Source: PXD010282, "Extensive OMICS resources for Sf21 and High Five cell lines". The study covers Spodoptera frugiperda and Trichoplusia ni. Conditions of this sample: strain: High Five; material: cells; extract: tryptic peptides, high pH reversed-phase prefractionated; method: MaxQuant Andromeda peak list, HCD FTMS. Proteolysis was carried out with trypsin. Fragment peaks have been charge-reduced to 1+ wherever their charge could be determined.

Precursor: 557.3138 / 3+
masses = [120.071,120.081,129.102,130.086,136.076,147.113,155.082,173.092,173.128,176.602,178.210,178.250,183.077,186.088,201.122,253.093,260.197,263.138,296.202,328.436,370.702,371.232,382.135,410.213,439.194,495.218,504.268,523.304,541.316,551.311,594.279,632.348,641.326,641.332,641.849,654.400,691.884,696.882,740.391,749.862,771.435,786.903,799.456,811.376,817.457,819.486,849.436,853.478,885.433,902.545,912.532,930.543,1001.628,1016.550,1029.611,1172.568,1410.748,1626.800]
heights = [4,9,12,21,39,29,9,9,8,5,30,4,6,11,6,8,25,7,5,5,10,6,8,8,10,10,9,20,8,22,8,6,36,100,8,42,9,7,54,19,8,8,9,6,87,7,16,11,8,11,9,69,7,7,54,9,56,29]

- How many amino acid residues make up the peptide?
  Residue count: 14.

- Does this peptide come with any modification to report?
  Modifications to report: none.

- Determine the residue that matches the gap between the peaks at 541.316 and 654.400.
  The gap equals 113.084 and corresponds to leucine or isoleucine (L/I), which has a residue mass of 113.084.

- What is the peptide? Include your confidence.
  * EAARIIYLVHDELK (prob. 99%)

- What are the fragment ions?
  817.457 b7
930.543 b8
1410.748 b12
1029.611 b9
740.391 y6
654.400 b6
136.076 Imm-Y
641.326 y5
147.113 y1
260.197 y2
551.311 precursor-H2O 3+
130.086 y1-NH3
523.304 b5-H2O
129.102 y1-H2O
853.478 y7
902.545 a8
495.218 int(HDEL)
370.702 y6 2+
799.456 b7-H2O
504.268 y4
912.532 b8-H2O
173.092 a2
410.213 b4-H2O
382.135 int(HDE)
253.093 int(HD)
541.316 b5
1016.550 y8
371.232 y3-H2O
632.348 b11-H2O 2+
183.077 b2-H2O

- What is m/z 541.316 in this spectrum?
  The annotation at m/z 541.316 is b5, which stands for the first 5 residues (EAARI), charge 1+.

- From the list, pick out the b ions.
  b5, b6, b7, b8, b9 and b12.

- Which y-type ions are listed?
  y1, y2, y4, y5, y6, y7 and y8.

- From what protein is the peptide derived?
  Proteasome subunit alpha type (LOC118267530, A0A9R0D263, Spodoptera frugiperda), residues 193 to 206; it is shared, with other genes numbering 1.